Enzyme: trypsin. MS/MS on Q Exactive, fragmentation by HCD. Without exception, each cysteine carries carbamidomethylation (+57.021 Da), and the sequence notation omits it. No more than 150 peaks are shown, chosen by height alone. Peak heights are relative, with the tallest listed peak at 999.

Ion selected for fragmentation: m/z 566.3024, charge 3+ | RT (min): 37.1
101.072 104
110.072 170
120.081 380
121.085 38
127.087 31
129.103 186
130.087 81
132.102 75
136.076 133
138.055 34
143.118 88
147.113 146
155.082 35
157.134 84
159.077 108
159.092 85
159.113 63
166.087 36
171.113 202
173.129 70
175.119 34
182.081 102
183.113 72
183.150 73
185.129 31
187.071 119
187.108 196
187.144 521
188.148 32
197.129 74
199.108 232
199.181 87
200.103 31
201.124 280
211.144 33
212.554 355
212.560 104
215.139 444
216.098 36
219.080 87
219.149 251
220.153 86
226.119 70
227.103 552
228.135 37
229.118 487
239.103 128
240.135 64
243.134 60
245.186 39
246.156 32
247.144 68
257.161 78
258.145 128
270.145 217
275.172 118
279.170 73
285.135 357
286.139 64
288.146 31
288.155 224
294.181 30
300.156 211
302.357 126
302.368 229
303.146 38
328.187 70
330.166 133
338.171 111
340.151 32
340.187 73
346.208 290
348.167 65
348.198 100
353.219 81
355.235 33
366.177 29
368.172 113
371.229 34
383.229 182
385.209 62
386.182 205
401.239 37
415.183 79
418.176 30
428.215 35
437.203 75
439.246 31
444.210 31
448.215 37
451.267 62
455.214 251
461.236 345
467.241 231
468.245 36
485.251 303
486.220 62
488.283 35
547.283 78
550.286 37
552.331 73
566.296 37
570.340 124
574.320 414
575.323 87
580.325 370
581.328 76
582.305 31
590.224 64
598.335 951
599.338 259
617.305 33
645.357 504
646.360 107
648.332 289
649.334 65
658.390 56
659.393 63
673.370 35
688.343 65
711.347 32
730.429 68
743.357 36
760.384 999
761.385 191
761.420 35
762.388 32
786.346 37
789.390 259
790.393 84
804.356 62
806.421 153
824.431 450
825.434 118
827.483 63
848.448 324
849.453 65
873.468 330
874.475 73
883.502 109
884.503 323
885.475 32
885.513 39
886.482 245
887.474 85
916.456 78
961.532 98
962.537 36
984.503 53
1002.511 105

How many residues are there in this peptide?
The peptide is 15 residues long.

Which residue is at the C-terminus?
Lysine (K)

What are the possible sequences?
- FHTVIPEIDALDAQK (99%)

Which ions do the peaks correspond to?
101.072 [imm Q], 110.072 [imm H], 120.081 [imm F], 121.085 [imm F M+1], 129.103 [y1-H2O], 130.087 [y1-NH3], 147.113 [y1], 157.134 [internal AL-CO], 159.077 [internal DA-CO], 173.129 [internal TV-CO], 183.113 [internal TV-H2O], 183.150 [internal IP-CO], 185.129 [internal AL], 187.071 [internal DA], 199.108 [internal PE-CO], 200.103 [internal AQ], 201.124 [internal TV], 211.144 [internal IP], 215.139 [internal EI-CO], 227.103 [internal PE], 229.118 [internal ID], 243.134 [internal EI], 257.161 [y2-H2O], 258.145 [y2-NH3], 275.172 [y2], 285.135 [b2], 286.139 [b2 M+1], 300.156 [internal IDA], 340.187 [internal IPE], 346.208 [y3], 348.198 [b6++], 368.172 [b3-H2O], 386.182 [b3], 415.183 [internal DALD], 428.215 [internal LDAQ], 444.210 [y4-NH3], 451.267 [internal HTVI], 455.214 [internal PEID], 461.236 [y4], 467.241 [b4-H2O], 468.245 [b4-H2O M+1], 485.251 [b4], 550.286 [y10++], 570.340 [a5], 574.320 [y5], 575.323 [y5 M+1], 580.325 [b5-H2O], 581.328 [b5-H2O M+1], 598.335 [b5], 599.338 [b5 M+1], 645.357 [y6], 646.360 [y6 M+1], 743.357 [y7-NH3], 760.384 [y7], 761.385 [y7 M+1], 762.388 [y7 M+2], 806.421 [b7-H2O], 824.431 [b7], 825.434 [b7 M+1], 873.468 [y8], 874.475 [y8 M+1], 984.503 [y9-H2O], 1002.511 [y9]

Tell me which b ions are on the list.
b2, b3, b4, b5, b6 and b7.

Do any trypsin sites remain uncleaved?
It has none.